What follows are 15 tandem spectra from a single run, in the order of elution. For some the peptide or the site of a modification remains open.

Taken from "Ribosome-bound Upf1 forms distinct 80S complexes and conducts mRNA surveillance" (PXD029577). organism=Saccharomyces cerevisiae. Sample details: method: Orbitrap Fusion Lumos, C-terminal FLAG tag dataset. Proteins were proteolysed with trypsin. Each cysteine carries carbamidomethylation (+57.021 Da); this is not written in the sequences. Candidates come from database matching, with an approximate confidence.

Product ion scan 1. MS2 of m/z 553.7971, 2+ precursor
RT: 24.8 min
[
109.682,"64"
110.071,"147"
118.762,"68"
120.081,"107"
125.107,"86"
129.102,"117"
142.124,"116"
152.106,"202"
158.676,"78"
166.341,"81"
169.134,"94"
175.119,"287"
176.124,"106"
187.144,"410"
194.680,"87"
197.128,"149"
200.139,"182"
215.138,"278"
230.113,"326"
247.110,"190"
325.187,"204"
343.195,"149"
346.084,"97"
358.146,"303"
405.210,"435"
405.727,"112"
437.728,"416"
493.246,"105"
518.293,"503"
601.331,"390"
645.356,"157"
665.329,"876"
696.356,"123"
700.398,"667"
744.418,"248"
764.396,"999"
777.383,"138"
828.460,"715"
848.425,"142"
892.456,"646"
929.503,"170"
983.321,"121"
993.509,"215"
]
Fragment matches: 175.12 -> y1; 405.21 -> y3; 518.29 -> y4; 665.33 -> y5; 764.40 -> y6; 892.46 -> y7; 993.51 -> y8; 215.14 -> b2; 343.20 -> b3; 601.33 -> y5-CH4SO; 700.40 -> y6-CH4SO; 828.46 -> y7-CH4SO; 437.73 -> y7-H2O 2+; 929.50 -> y8-CH4SO; 197.13 -> b2-H2O; 325.19 -> b3-H2O; 187.14 -> a2; 230.11 -> int. TQ; 247.11 -> int. VM[Oxidation]
Interpretation: LTQVM[Oxidation]ITER [firm]
Calculated monoisotopic mass: 1105.5801 Da; Bonds covered: 7 of 8; Source protein: Protein MAK16 (MAK16, P10962); Protein's organism: Saccharomyces cerevisiae

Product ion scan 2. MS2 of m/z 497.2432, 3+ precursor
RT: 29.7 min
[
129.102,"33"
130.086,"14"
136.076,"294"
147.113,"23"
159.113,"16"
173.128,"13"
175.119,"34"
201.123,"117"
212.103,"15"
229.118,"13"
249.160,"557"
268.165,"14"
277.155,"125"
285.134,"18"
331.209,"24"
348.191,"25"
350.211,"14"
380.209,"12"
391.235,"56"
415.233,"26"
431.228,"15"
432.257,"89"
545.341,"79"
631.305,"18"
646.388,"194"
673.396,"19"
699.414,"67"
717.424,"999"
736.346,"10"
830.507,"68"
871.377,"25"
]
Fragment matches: 147.11 -> y1; 391.24 -> y3; 736.35 -> y6; 631.31 -> y11 2+; 229.12 -> b2; 129.10 -> y1-H2O; 130.09 -> y1-NH3; 277.16 -> y2-NH3; 201.12 -> a2
Interpretation: DLPNADKETDPFK [good]
Calculated monoisotopic mass: 1488.7096 Da; Bonds covered: 4 of 12; Source protein: Homocysteine/cysteine synthase (MET17, P06106); Protein's organism: Saccharomyces cerevisiae

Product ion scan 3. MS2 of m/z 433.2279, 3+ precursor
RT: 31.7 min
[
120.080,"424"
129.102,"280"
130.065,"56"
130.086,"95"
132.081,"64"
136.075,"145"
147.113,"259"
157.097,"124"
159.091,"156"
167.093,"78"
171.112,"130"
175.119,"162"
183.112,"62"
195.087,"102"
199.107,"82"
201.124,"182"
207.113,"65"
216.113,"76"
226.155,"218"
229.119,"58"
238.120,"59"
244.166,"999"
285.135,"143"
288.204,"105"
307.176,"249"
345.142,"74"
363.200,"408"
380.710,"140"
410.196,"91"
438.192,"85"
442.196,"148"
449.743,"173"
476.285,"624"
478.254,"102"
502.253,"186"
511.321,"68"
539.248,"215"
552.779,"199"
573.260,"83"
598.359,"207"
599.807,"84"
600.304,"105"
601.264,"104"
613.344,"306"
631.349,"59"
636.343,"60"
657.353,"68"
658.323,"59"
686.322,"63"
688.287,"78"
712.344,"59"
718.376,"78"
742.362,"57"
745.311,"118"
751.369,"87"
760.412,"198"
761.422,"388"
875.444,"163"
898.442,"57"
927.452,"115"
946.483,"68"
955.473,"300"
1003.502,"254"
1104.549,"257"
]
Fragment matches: 147.11 -> y1; 244.17 -> y2; 511.32 -> y5; 598.36 -> y6; 761.42 -> y7; 449.74 -> y8 2+; 478.25 -> y9 2+; 599.81 -> y11 2+; 157.10 -> b2; 130.09 -> y1-NH3; 226.16 -> y2-H2O; 129.10 -> a2; 438.19 -> int. GWGH; 136.08 -> imm(Y); 159.09 -> imm(W); 600.30 -> y11 2+ 13C
Interpretation: VGWGHYSGPLPK [firm]
Calculated monoisotopic mass: 1296.6615 Da; Bonds covered: 9 of 11; Source protein: RNA-binding protein NAB6 (NAB6, Q03735); Protein's organism: Saccharomyces cerevisiae

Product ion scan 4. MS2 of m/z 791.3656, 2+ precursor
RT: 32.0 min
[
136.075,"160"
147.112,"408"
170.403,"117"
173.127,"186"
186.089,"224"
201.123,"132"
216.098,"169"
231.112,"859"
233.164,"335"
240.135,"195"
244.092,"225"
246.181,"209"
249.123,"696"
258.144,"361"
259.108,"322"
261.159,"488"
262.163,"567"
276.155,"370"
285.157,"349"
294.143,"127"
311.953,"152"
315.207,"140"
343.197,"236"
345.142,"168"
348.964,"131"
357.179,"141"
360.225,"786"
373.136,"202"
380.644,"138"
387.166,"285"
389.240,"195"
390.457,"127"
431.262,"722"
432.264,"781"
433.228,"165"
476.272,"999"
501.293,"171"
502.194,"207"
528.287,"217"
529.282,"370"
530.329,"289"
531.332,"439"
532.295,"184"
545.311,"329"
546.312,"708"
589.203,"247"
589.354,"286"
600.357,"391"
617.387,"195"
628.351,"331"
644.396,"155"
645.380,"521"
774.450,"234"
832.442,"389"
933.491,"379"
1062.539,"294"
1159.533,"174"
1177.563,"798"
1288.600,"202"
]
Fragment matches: 147.11 -> y1; 276.16 -> y2; 389.24 -> y3; 476.27 -> y4; 589.35 -> y5; 832.44 -> y7; 933.49 -> y8; 1062.54 -> y9; 1177.56 -> y10; 258.14 -> y2-H2O; 1159.53 -> y10-H2O; 1288.60 -> y11-NH3; 259.11 -> b2-H2O; 387.17 -> b3-H2O; 502.19 -> b4-H2O; 249.12 -> a2; 345.14 -> int. ETN; 357.18 -> int. NEI; 373.14 -> int. QDE
Interpretation: EFQDETNEISLEK [firm]
Calculated monoisotopic mass: 1580.7206 Da; Bonds covered: 9 of 12; Source protein: Protein TBF1 (TBF1, Q02457); Protein's organism: Saccharomyces cerevisiae

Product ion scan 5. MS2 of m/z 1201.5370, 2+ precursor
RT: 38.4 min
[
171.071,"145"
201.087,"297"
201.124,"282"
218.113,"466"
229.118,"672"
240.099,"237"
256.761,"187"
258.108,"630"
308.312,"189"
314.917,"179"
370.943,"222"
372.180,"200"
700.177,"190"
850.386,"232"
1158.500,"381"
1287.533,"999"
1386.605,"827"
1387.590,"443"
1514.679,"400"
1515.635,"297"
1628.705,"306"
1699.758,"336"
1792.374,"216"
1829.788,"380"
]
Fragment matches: 218.11 -> y2; 229.12 -> b2; 1158.50 -> b9; 1287.53 -> b10; 1386.61 -> b11; 1514.68 -> b12; 1628.71 -> b13; 1699.76 -> b14; 850.39 -> b14 2+; 201.09 -> y2-NH3; 201.12 -> a2; 240.10 -> int. EQ-H2O; 258.11 -> int. EQ
Interpretation: VEIEYEEEHEVQNAEQEVAQ [good]
Calculated monoisotopic mass: 2401.0557 Da; Bonds covered: 8 of 19; Source protein: Protein MAK16 (MAK16, P10962); Protein's organism: Saccharomyces cerevisiae

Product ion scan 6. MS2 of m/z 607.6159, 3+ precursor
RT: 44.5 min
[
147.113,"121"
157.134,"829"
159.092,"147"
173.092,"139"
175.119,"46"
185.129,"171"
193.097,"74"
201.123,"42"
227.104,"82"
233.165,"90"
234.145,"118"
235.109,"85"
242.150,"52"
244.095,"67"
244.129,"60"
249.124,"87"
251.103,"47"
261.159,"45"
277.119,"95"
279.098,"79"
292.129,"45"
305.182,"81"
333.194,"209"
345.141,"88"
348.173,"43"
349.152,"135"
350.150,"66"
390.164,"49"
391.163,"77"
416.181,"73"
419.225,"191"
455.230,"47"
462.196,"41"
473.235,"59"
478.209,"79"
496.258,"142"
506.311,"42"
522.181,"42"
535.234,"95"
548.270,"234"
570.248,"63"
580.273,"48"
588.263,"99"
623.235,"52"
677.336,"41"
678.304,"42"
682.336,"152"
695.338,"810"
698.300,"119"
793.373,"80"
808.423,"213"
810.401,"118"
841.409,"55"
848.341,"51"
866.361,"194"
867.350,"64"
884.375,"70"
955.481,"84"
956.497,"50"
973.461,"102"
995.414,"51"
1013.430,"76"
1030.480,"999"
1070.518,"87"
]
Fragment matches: 147.11 -> y1; 234.15 -> y2; 305.18 -> y3; 419.23 -> y4; 548.27 -> y5; 695.34 -> y6; 348.17 -> y6 2+; 808.42 -> y7; 955.48 -> y8; 1070.52 -> y9; 173.09 -> b2; 244.13 -> b3; 473.24 -> b5; 588.26 -> b6; 866.36 -> b8; 1013.43 -> b9; 678.30 -> y6-NH3; 455.23 -> b5-H2O; 570.25 -> b6-H2O; 848.34 -> b8-H2O; 995.41 -> b9-H2O; 345.14 -> int. TQD; 391.16 -> int. FEN; 416.18 -> int. ATQD; 462.20 -> int. FENA; 522.18 -> int. QDYD
Interpretation: TAATQDYDFIFENASK [firm]
Calculated monoisotopic mass: 1819.8265 Da; Bonds covered: 13 of 15; Source protein: U3 small nucleolar RNA-associated protein 10 (UTP10, P42945); Protein's organism: Saccharomyces cerevisiae
Likely also present: AIGYQWYWK [z=2] - 185.13 -> b2; 242.15 -> b3; 333.19 -> y2; 496.26 -> y3; 682.34 -> y4; 810.40 -> y5; 973.46 -> y6; 1030.48 -> y7

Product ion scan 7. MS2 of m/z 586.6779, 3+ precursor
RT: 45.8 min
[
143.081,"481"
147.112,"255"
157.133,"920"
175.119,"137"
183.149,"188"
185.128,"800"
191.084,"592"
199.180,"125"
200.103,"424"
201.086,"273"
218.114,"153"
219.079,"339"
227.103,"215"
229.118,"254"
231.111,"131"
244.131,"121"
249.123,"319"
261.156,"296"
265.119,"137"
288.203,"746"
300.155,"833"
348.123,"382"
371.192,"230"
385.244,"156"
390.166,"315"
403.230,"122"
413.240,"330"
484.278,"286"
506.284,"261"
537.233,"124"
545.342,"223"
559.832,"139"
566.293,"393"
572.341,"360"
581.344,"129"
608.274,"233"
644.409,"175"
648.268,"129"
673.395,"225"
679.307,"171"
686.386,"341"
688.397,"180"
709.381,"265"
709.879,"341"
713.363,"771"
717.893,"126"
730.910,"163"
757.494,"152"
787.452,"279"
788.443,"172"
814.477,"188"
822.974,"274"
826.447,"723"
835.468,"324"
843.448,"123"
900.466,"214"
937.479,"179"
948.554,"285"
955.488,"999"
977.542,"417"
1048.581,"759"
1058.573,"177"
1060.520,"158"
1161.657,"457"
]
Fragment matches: 147.11 -> y1; 261.16 -> y2; 572.34 -> y5; 686.39 -> y6; 814.48 -> y7; 977.54 -> y8; 1048.58 -> y9; 1161.66 -> y10; 673.40 -> y12 2+; 730.91 -> y13 2+; 787.45 -> y14 2+; 822.97 -> y15 2+; 185.13 -> b2; 413.24 -> b4; 484.28 -> b5; 244.13 -> y2-NH3; 157.13 -> a2; 385.24 -> a4; 300.16 -> int. ALD; 371.19 -> int. ALDA
Interpretation: LALDALLAYKNPTLNK [firm]
Calculated monoisotopic mass: 1757.0087 Da; Bonds covered: 13 of 15; Source protein: U3 small nucleolar RNA-associated protein 20 (UTP20, P35194); Protein's organism: Saccharomyces cerevisiae

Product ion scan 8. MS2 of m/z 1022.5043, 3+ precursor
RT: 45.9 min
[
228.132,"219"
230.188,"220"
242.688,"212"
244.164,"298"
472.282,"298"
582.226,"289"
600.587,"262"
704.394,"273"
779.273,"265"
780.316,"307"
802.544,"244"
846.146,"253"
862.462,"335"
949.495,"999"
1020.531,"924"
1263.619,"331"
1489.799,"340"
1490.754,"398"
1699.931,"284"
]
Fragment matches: 704.39 -> y6; 862.46 -> y8; 949.50 -> y9; 1020.53 -> y10; 228.13 -> int. LN
Interpretation: LFQASTMDAASQDPIGGLNQASGTSLSEIR [tentative]

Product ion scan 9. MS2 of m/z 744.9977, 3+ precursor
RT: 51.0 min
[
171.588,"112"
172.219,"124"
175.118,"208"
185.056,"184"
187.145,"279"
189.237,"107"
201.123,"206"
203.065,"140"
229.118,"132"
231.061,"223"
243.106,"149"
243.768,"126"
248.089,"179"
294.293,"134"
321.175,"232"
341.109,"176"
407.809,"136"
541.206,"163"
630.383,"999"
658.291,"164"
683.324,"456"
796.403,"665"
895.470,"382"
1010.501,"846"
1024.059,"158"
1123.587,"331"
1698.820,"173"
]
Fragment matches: 175.12 -> y1; 683.32 -> y5; 796.40 -> y6; 895.47 -> y7; 1010.50 -> y8; 1123.59 -> y9; 231.06 -> b2; 341.11 -> b3-H2O; 203.07 -> a2; 201.12 -> int. ID-CO; 229.12 -> int. ID
Interpretation: DDQCTIDDFIDVINEQHR [good]
Calculated monoisotopic mass: 2231.9753 Da; Bonds covered: 7 of 17; Source protein: Ribosome-interacting GTPase 2 (RBG2, P53295); Protein's organism: Saccharomyces cerevisiae

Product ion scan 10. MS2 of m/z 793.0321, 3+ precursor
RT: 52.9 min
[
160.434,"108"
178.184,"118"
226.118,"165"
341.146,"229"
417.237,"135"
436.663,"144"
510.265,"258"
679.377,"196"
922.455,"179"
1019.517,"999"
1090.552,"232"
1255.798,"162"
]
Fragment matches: 417.24 -> y3; 679.38 -> y5; 922.46 -> y7; 1019.52 -> y8; 510.27 -> y8 2+; 1090.55 -> y9; 226.12 -> int. PQ; 341.15 -> int. PQD
Interpretation: LSFNCENFFQAPQDYVLER [good]
Calculated monoisotopic mass: 2376.0845 Da; Bonds covered: 5 of 18; Source protein: Nucleoporin NDC1 (NDC1, P32500); Protein's organism: Saccharomyces cerevisiae

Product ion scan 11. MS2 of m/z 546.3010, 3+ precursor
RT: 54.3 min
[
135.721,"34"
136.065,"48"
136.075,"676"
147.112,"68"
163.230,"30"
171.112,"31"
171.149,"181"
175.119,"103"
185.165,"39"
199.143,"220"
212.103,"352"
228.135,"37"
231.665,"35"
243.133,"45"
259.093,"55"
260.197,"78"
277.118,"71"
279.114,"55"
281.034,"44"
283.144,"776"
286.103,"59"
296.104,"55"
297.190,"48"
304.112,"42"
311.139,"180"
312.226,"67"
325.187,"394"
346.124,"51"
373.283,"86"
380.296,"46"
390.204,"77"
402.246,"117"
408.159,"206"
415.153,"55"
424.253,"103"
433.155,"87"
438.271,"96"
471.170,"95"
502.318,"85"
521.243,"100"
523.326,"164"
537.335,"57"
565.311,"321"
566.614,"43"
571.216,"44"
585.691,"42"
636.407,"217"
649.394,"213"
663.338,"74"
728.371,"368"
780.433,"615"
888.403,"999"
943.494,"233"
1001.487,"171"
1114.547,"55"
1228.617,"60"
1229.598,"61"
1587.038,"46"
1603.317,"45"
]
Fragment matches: 175.12 -> y1; 402.25 -> y3; 565.31 -> y4; 728.37 -> y5; 888.40 -> y6; 1001.49 -> y7; 1228.62 -> y9; 663.34 -> y10 2+; 199.14 -> b2; 312.23 -> b3; 523.33 -> b5; 636.41 -> b6; 171.15 -> a2; 212.10 -> int. PN; 228.14 -> int. NL; 325.19 -> int. IPN; 424.25 -> int. VIPN; 438.27 -> int. IPNL; 136.08 -> imm(Y)
Interpretation: VVIPNLLCYYNLR [firm]
Calculated monoisotopic mass: 1635.8807 Da; Bonds covered: 10 of 12; Source protein: 26S proteasome regulatory subunit RPN3 (RPN3, P40016); Protein's organism: Saccharomyces cerevisiae
Likely also present: FYMFELLK [z=2] - 147.11 -> y1; 260.20 -> y2; 311.14 -> b2; 373.28 -> y3; 649.39 -> y5; 780.43 -> y6; 943.49 -> y7

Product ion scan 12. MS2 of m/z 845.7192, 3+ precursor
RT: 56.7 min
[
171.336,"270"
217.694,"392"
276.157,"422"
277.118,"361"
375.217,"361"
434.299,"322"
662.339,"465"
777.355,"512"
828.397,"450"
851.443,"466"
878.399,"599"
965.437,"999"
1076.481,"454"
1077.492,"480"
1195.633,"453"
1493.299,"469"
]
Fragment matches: 276.16 -> y2; 375.22 -> y3; 662.34 -> y6; 777.36 -> y7; 878.40 -> y8; 965.44 -> y9; 1076.48 -> y10-NH3; 277.12 -> int. FE; 1077.49 -> y10-NH3 13C
Interpretation: EAFEQFLEDFSVQSTDTGEVEK [good]
Calculated monoisotopic mass: 2534.1337 Da; Bonds covered: 6 of 21; Source protein: DNA replication licensing factor MCM6 (MCM6, P53091); Protein's organism: Saccharomyces cerevisiae

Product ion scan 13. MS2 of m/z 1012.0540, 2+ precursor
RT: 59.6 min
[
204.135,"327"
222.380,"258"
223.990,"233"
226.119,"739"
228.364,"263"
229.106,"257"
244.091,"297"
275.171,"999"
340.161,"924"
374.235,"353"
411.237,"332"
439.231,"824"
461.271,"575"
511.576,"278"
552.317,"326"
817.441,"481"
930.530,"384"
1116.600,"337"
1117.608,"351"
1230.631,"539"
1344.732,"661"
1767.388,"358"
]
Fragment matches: 204.14 -> y2; 275.17 -> y3; 374.24 -> y4; 461.27 -> y5; 817.44 -> y8; 930.53 -> y9; 1116.60 -> y10; 1230.63 -> y11; 340.16 -> int. PQN; 439.23 -> int. PQNV; 552.32 -> int. PQNVL; 1117.61 -> y10 13C
Interpretation: VAAPQNVLNWIDQISVAGK [good]
Calculated monoisotopic mass: 2022.0898 Da; Bonds covered: 8 of 18; Source protein: Uncharacterized protein YPL245W (YPL245W, Q12179); Protein's organism: Saccharomyces cerevisiae

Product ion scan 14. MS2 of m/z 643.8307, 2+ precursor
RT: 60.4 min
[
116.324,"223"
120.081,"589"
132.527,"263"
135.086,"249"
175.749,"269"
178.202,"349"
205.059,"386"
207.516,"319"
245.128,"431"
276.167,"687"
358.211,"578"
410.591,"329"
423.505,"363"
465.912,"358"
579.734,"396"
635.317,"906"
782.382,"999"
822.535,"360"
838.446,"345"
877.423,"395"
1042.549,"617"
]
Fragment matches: 276.17 -> y2; 635.32 -> y5; 782.38 -> y6; 1042.55 -> y8; 245.13 -> b2; 358.21 -> int. PFL; 120.08 -> imm(F)
Interpretation: FPFLFPFDTR [good]
Calculated monoisotopic mass: 1285.6495 Da; Bonds covered: 4 of 9; Source protein: Ubiquitin fusion degradation protein 4 (UFD4, P33202); Protein's organism: Saccharomyces cerevisiae

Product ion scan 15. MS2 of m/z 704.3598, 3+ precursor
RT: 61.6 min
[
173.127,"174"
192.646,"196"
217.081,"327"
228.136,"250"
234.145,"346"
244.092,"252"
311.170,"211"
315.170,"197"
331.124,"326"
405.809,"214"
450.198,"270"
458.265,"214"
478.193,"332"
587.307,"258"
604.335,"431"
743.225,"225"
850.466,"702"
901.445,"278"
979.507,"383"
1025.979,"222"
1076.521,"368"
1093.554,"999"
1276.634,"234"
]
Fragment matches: 234.15 -> y2; 604.34 -> y5; 850.47 -> y7; 979.51 -> y8; 1093.55 -> y9; 217.08 -> b2; 331.12 -> b3; 478.19 -> b4; 458.27 -> y4-H2O; 587.31 -> y5-NH3; 1076.52 -> y9-NH3; 1276.63 -> y11-NH3; 901.45 -> b9-H2O; 450.20 -> a4; 228.14 -> int. VQ; 244.09 -> int. NE
Interpretation: TDNFLGGLTVNEFVQELSK [good]
Calculated monoisotopic mass: 2110.0582 Da; Bonds covered: 8 of 18; Source protein: Exocyst complex component SEC10 (SEC10, Q06245); Protein's organism: Saccharomyces cerevisiae